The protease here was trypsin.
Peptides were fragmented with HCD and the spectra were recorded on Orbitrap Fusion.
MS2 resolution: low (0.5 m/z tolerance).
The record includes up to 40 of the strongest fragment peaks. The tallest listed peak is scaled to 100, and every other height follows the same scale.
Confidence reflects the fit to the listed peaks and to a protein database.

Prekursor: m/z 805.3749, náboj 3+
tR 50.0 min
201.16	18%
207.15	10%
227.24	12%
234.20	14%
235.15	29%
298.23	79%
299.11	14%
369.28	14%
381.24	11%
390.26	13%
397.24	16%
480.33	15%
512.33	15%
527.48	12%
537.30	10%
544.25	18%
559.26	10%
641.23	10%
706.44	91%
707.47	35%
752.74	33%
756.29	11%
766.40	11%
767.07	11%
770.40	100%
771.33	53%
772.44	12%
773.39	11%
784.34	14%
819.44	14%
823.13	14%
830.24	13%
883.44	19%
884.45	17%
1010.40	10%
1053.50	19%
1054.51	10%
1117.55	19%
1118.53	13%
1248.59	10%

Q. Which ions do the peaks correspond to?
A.
y2 234.20
y3 381.24
y4 544.25
y6 770.40
y7 883.44
y9 1117.55
y9^2+ 559.26
y14^2+ 830.24
y18^3+ 706.44
b3 298.23
b4 397.24
b5 512.33
b6 641.23
b7 756.29
b14^2+ 766.40
b15^2+ 823.13
b10-NH3 1053.50
a4 369.28
y6 iso1 771.33
b10-NH3 iso1 1054.51
y9 iso1 1118.53

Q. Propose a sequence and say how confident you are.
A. PAEVDEDGKEINPHIPEYM(ox)SK (99%)

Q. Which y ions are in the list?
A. y2, y3, y4, y6, y7, y9, y14 and y18.

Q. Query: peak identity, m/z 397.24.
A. The signal at m/z 397.24 corresponds to b4, namely the first 4 residues (PAEV), charge 1+.

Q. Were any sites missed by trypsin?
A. 1 left uncut: after K9.